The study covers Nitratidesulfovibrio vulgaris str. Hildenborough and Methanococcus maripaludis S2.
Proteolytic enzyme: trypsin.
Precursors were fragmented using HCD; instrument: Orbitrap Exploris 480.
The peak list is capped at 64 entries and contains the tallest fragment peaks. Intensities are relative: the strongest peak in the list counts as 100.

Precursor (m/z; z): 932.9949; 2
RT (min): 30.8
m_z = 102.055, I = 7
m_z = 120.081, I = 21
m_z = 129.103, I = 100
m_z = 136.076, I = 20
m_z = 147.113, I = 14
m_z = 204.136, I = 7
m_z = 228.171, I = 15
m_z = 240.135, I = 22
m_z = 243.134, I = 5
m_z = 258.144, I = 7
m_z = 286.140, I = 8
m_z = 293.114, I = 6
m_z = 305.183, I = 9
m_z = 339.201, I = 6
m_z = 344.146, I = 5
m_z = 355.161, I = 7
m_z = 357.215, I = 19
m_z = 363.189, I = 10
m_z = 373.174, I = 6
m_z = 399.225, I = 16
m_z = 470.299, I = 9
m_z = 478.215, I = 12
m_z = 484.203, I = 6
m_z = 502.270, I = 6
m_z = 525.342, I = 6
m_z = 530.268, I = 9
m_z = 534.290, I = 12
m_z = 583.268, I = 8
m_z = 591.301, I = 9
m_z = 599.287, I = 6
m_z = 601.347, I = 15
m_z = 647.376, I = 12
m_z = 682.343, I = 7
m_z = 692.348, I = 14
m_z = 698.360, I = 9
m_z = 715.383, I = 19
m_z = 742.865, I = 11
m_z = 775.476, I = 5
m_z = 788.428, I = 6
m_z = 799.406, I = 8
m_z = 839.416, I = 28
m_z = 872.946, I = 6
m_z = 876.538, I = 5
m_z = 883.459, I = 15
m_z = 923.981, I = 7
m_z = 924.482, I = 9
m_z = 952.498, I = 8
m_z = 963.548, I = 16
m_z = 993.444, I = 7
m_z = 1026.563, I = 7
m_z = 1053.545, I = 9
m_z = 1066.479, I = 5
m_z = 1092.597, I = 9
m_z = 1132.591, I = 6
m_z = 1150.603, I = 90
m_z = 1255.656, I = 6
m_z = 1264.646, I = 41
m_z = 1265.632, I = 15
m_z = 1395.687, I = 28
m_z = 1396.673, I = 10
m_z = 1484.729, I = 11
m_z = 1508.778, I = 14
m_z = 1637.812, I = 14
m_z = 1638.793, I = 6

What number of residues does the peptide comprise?
It contains 16 residues.

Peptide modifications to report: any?
No.

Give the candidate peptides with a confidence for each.
1. VKELMNPTIFTIDSEK [99%]

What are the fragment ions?
y1-H2O: 129.103
y10: 1150.603
y11: 1264.646
y12: 1395.687
y7: 839.416
imm F: 120.081
b6: 715.383
b3: 357.215
b2: 228.171
y15^2: 883.459
y13: 1508.778
y14: 1637.812
y6: 692.348
y1: 147.113
y4: 478.215
y3: 363.189
b4: 470.299
b6-NH3: 698.360
p-NH3^2: 924.482
y5: 591.301
y9: 1053.545
y8: 952.498
b9: 1026.563
p-H2O^2: 923.981
y2-H2O: 258.144
imm E: 102.055
y10-H2O: 1132.591
b3-H2O: 339.201
internal KELM: 502.270
internal EL: 243.134

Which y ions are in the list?
y1, y3, y4, y5, y6, y7, y8, y9, y10, y11, y12, y13, y14 and y15.